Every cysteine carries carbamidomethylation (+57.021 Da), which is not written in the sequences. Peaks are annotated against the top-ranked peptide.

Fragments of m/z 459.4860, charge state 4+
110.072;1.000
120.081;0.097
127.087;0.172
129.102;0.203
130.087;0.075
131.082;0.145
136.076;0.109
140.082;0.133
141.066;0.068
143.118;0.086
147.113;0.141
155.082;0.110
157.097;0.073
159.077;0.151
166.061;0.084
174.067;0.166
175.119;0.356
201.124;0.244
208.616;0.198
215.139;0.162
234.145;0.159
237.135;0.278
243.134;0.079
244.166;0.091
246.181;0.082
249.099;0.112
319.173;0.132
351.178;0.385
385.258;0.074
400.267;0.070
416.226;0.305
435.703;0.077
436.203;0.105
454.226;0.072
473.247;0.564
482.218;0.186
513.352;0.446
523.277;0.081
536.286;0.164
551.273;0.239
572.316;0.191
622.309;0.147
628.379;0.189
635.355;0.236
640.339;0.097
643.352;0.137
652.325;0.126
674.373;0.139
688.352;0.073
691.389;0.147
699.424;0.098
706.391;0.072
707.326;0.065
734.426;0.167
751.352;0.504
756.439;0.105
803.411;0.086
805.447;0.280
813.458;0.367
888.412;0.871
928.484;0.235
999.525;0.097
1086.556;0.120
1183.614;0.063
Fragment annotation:
110.072 → imm H
513.352 → y4
351.178 → b3
813.458 → y8
237.135 → b2
928.484 → y9
129.102 → y1-18
628.379 → y5
482.218 → b4
147.113 → y1
652.325 → b6
1086.556 → y11
756.439 → y7
999.525 → y10
244.166 → y2
130.087 → y1-17
454.226 → b9^2
400.267 → y3
1183.614 → y12
Potential peptides:
1. VHNMLGPSADGGADLRPK [99%]
Mods: none
Elemental formula: C77H127N25O25S
Monoisotopic mass: 1833.9156 Da
Error: -0.4 ppm
Intensity explained: 35%
Bond coverage: 14 of 17
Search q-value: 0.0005

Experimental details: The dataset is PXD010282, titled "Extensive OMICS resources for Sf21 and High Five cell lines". The study covers Spodoptera frugiperda and Trichoplusia ni. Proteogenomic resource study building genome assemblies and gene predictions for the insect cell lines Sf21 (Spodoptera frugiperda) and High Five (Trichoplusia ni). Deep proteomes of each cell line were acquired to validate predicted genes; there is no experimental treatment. Experimental condition: strain: Sf21; material: cells; extract: tryptic peptides, high pH reversed-phase prefractionated; method: MaxQuant Andromeda peak list, HCD FTMS. Protease used: trypsin. Charge deconvolution was applied to those fragments whose charge was readable.